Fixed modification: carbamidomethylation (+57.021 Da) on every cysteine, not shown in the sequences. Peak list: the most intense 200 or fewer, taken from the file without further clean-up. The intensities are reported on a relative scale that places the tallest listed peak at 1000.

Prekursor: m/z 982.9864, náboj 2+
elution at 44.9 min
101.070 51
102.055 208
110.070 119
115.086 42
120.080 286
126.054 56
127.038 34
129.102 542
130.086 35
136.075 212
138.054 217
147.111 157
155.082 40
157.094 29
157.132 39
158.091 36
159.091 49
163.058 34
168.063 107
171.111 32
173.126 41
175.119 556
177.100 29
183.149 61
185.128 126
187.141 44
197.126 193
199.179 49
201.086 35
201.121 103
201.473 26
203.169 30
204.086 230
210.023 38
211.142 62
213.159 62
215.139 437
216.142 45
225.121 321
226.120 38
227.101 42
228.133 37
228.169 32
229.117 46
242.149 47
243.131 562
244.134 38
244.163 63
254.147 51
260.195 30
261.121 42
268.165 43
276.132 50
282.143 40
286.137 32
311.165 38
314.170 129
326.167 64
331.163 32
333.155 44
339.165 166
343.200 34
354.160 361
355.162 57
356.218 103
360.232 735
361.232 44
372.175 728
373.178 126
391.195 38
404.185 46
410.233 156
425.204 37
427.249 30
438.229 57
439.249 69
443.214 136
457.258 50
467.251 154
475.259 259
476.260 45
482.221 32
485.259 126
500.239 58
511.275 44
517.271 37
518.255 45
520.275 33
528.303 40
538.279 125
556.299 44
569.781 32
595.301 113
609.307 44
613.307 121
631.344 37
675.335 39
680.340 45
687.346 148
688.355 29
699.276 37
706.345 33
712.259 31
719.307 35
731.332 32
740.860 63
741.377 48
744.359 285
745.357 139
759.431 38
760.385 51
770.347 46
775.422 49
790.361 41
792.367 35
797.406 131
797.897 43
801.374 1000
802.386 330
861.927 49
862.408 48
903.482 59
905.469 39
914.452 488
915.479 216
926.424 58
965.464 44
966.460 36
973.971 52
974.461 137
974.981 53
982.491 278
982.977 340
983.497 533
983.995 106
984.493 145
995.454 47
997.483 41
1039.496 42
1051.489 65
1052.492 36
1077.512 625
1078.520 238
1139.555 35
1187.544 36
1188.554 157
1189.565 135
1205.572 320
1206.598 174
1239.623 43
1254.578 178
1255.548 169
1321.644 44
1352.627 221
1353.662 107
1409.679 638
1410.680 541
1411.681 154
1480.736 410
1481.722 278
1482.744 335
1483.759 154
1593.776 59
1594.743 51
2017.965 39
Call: ELELAGFQYLGGPDDGKR (confident, 99%)
Precursor error: -2.9 ppm; Backbone bonds with an ion: 14 of 17; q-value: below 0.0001; Observed mass: 1963.958 Da
Labelled peaks:
- 101.070: Q immonium
- 102.055: a1
- 120.080: F immonium
- 136.075: Y immonium
- 155.082: GP internal
- 157.132: LA-CO internal
- 158.091: y1-NH3
- 171.111: LG internal
- 175.119: y1
- 185.128: LA internal
- 215.139: a2
- 216.142: a2+i
- 225.121: b2-H2O
- 228.133: LGG internal
- 242.149: LAG internal
- 243.131: b2
- 244.134: b2+i
- 276.132: FQ internal
- 314.170: ELA internal
- 333.155: GFQ internal
- 354.160: b3-H2O
- 355.162: b3-H2O+i
- 356.218: LEL internal
- 360.232: y3
- 361.232: y3+i
- 372.175: b3
- 373.178: b3+i
- 391.195: YLGG internal
- 457.258: y4-H2O
- 467.251: b4-H2O
- 475.259: y4
- 476.260: y4+i
- 485.259: b4
- 528.303: a5
- 538.279: b5-H2O
- 556.299: b5
- 595.301: b6-H2O
- 613.307: b6
- 687.346: y6
- 688.355: y6+i
- 740.860: y14^2
- 744.359: y7
- 745.357: y7+i
- 760.385: b7
- 797.406: y15^2
- 801.374: y8
- 861.927: y16^2
- 914.452: y9
- 973.971: p-H2O^2
- 974.461: p-NH3^2
- 1051.489: b9
- 1052.492: b9+i
- 1077.512: y10
- 1078.520: y10+i
- 1188.554: y11-NH3
- 1189.565: y11-NH3+i
- 1205.572: y11
- 1352.627: y12
- 1409.679: y13
- 1410.680: y13+i
- 1411.681: y13+2i
- 1480.736: y14
- 1593.776: y15

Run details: This one is from Arabidopsis thaliana. Sample conditions: strain: Col-0; material: seedling nuclei; time: 15-day-old seedlings; medium: MS medium with 1% sucrose; extract: nuclear protein extract. Digestion of the proteins employed trypsin. Mass spectrometer used: Q Exactive Plus.